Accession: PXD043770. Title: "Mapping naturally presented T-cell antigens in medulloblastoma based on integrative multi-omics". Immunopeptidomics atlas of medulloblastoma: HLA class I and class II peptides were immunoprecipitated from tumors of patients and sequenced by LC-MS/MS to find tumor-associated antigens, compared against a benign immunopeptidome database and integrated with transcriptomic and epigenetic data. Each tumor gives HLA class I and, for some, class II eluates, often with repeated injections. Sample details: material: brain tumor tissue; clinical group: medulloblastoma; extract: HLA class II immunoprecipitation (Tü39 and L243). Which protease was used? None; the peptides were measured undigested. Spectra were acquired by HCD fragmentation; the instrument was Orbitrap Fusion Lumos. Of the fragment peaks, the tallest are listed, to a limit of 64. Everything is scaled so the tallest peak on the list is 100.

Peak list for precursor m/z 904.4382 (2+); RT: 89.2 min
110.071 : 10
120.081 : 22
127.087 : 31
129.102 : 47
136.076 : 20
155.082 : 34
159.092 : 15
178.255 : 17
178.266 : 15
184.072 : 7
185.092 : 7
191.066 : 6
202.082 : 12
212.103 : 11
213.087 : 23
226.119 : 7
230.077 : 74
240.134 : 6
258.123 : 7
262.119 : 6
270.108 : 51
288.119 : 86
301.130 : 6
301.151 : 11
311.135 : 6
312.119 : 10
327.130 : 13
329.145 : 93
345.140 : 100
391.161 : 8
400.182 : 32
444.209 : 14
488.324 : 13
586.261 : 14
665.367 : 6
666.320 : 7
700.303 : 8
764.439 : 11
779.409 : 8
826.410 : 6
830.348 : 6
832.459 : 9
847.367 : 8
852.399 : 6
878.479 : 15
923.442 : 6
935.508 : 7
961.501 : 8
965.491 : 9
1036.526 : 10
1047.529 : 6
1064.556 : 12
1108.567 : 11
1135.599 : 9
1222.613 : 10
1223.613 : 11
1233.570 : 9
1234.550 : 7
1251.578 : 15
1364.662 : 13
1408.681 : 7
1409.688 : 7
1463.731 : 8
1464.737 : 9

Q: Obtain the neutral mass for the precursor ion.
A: (m/z − 1.00728) × 2 = 1806.862 Da.

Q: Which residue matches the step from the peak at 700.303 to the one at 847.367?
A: They sit 147.064 apart, and that matches phenylalanine (F) (residue mass 147.068).

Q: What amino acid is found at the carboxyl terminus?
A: Glycine [G].

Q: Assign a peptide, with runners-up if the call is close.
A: {"NDVAWNFEKFLVGPDG": "99%"}

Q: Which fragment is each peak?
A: imm. F (120.08) | internal-GP-CO (127.09) | internal-GP (155.08) | imm. W (159.09) | internal-PD-CO (185.09) | y_2 (191.07) | a_2 (202.08) | internal-PD (213.09) | b_2 (230.08) | internal-AW (258.12) | internal-NF (262.12) | y_3-H2O (270.11) | y_3 (288.12) | internal-WN (301.13) | a_3 (301.15) | b_3-H2O (311.14) | b_3-NH3 (312.12) | y_4-H2O (327.13) | b_3 (329.15) | y_4 (345.14) | internal-NFE (391.16) | b_4 (400.18) | y_5 (444.21) | internal-KFLV (488.32) | b_5 (586.26) | b_6 (700.30) | b_7-NH3 (830.35) | y_8 (832.46) | b_7 (847.37) | y_9 (961.50) | y_10 (1108.57) | y_11 (1222.61) | y_11 M+1 (1223.61) | b_10-H2O (1233.57) | b_10-NH3 (1234.55) | b_10 (1251.58) | b_11 (1364.66) | y_12 (1408.68) | y_12 M+1 (1409.69) | b_12 (1463.73) | b_12 M+1 (1464.74)

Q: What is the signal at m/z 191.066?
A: The ion y_2 gives the peak at m/z 191.066; it corresponds to the last 2 residues (DG), charge 1+.